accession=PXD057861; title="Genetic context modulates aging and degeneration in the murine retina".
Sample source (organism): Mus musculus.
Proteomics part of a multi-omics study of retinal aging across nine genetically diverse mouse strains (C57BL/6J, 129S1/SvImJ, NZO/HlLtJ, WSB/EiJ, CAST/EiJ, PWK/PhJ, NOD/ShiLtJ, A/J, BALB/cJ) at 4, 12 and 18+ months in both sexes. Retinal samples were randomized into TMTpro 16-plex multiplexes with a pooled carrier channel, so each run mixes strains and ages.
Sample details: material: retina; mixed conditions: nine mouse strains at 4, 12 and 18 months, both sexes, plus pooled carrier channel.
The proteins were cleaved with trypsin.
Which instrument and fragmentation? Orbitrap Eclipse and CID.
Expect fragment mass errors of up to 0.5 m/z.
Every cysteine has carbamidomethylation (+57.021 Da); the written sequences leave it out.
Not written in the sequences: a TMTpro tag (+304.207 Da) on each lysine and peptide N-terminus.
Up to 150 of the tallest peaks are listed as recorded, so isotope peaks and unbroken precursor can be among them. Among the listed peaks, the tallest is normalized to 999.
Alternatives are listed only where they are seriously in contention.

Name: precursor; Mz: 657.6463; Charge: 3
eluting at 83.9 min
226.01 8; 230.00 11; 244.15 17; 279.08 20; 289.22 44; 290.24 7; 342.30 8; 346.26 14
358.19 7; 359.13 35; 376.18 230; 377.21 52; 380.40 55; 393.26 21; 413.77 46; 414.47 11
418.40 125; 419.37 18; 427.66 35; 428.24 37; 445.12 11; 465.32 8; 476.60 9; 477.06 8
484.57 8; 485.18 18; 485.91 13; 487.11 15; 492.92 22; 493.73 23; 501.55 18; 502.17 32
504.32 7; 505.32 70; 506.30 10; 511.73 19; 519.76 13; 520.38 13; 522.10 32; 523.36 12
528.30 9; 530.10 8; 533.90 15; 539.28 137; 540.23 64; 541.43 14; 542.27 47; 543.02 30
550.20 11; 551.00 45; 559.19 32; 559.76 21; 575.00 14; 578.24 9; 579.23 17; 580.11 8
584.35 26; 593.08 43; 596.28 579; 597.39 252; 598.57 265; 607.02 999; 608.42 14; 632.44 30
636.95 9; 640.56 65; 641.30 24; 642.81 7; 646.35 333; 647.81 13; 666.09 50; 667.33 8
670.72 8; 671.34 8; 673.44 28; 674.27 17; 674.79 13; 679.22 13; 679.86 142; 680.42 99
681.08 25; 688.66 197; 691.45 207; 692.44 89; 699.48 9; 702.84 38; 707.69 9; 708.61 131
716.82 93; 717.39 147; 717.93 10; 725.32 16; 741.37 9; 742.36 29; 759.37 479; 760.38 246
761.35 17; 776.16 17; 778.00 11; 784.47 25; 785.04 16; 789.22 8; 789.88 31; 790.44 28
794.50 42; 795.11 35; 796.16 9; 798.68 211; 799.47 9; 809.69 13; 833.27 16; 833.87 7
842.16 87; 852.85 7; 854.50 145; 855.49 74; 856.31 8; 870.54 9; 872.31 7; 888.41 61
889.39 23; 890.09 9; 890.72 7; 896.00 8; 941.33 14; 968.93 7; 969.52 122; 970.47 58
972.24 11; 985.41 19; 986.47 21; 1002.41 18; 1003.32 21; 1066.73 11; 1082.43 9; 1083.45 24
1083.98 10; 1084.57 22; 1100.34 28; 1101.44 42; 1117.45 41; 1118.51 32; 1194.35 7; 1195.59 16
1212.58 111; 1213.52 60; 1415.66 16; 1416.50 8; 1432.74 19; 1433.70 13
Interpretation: ISWYDNEYGYSNR
Probability correct: 0.99
Modified residues: only the fixed ones; Molecular formula: C83[13C]7H124N20[15N]2O28; Theoretical neutral mass: 1969.9131 Da; Precursor error: +2.0 ppm; Intensity explained: 63%; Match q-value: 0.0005; Precursor neutral mass: 1969.917 Da; Order not shown by the fragments: N12-R13
Assignments: 289.22: y2 | 376.18: y3 | 539.28: y4 | 596.28: y5 | 759.37: y6 | 380.40: y6 2+ | 888.41: y7 | 1117.45: y9 | 559.19: y9 2+ | 418.40: b1 | 505.32: b2 | 691.45: b3 | 854.50: b4 | 969.52: b5 | 1083.45: b6 | 542.27: b6 2+ | 1212.58: b7 | 607.02: b7 2+ | 688.66: b8 2+ | 716.82: b9 2+ | 798.68: b10 2+ | 842.16: b11 2+ | 742.36: y6-NH3 | 673.44: b3-H2O | 377.21: y3 M+1 | 419.37: b1 M+1 | 506.30: b2 M+1 | 540.23: y4 M+1 | 597.39: y5 M+1 | 692.44: b3 M+1 | 760.38: y6 M+1 | 855.49: b4 M+1 | 889.39: y7 M+1 | 970.47: b5 M+1 | 1118.51: y9 M+1 | 1213.52: b7 M+1